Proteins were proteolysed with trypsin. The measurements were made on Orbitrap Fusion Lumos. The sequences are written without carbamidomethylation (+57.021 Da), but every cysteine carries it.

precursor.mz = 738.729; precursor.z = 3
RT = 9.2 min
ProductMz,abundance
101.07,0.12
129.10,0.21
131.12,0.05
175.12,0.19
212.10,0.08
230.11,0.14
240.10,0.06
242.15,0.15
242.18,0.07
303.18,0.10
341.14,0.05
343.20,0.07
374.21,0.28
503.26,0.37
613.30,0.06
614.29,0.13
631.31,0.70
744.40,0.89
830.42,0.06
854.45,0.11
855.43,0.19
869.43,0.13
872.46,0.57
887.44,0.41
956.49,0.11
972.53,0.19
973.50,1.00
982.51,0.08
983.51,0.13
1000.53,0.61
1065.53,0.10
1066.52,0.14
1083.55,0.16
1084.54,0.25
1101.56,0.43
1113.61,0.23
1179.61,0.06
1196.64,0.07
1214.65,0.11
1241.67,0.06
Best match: LKEQETTGILQTQLQEAQR, 98%
Modified residues: none
Matched intensity: 91%
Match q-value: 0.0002
Fragment assignments: y1 = 175.12; y2 = 303.18; y3 = 374.21; y4 = 503.26; y5 = 631.31; y6 = 744.40; y7 = 872.46; y8 = 973.50; y9 = 1101.56; y10 = 1214.65; b2 = 242.18; b7 = 830.42; b8 = 887.44; b9 = 1000.53; b10 = 1113.61; b11 = 1241.67; y5-H2O = 613.30; y5-NH3 = 614.29; y7-H2O = 854.45; y7-NH3 = 855.43; y9-H2O = 1083.55; y9-NH3 = 1084.54; y10-H2O = 1196.64; b8-H2O = 869.43; b9-H2O = 982.51; b9-NH3 = 983.51; a9 = 972.53; int QT-H2O = 212.10; int QT = 230.11; int LQ = 242.15; int LQT = 343.20; Imm-Q = 101.07